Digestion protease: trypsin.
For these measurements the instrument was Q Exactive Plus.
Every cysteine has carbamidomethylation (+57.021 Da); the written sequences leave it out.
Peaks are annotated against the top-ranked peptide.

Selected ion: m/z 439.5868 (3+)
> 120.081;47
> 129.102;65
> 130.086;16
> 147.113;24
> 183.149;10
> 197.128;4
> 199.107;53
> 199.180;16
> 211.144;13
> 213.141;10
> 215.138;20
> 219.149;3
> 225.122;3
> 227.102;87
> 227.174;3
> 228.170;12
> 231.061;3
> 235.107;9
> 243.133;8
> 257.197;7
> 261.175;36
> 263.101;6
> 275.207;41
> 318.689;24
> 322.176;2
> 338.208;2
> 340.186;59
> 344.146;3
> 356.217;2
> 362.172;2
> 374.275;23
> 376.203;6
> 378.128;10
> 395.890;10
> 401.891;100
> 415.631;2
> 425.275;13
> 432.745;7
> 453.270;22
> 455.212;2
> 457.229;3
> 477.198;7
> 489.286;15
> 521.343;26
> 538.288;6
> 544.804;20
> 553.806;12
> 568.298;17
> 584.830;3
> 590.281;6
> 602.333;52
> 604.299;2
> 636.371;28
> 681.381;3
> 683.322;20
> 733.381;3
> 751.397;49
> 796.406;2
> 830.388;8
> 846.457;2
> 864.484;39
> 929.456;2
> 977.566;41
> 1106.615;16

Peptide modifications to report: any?
No modification to report.

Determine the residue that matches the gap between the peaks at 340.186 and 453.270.
Observed difference: 113.084. Matching residue: leucine or isoleucine (L/I). Residue mass: 113.084.

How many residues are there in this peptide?
Number of residues: 11.

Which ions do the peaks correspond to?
{"147.113": "y(1)", "275.207": "y(2)", "374.275": "y(3)", "521.343": "y(4)", "261.175": "y(4)²⁺", "636.371": "y(5)", "318.689": "y(5)²⁺", "751.397": "y(6)", "376.203": "y(6)²⁺", "864.484": "y(7)", "432.745": "y(7)²⁺", "977.566": "y(8)", "489.286": "y(8)²⁺", "1106.615": "y(9)", "553.806": "y(9)²⁺", "602.333": "y(10)²⁺", "401.891": "y(10)³⁺", "211.144": "b(2)", "340.186": "b(3)", "453.270": "b(4)", "681.381": "b(6)", "796.406": "b(7)", "129.102": "y(1)-H2O", "130.086": "y(1)-NH3", "257.197": "y(2)-H2O", "733.381": "y(6)-H2O", "544.804": "y(9)-H2O²⁺", "322.176": "b(3)-H2O", "183.149": "a(2)", "425.275": "a(4)", "199.107": "int PE-CO", "199.180": "int LI-CO", "215.138": "int EL-CO", "225.122": "int EL-H2O", "227.102": "int PE", "227.174": "int LI", "228.170": "int VK", "231.061": "int DD", "235.107": "int DF-CO", "243.133": "int EL", "263.101": "int DF", "338.208": "int ELI-H2O", "344.146": "int IDD", "356.217": "int ELI", "362.172": "int DFV", "378.128": "int DDF", "457.229": "int LIDD", "477.198": "int DDFV", "568.298": "int PELID", "683.322": "int PELIDD", "120.081": "immonium F"}

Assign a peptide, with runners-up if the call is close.
IPELIDDFVKK, probability 99%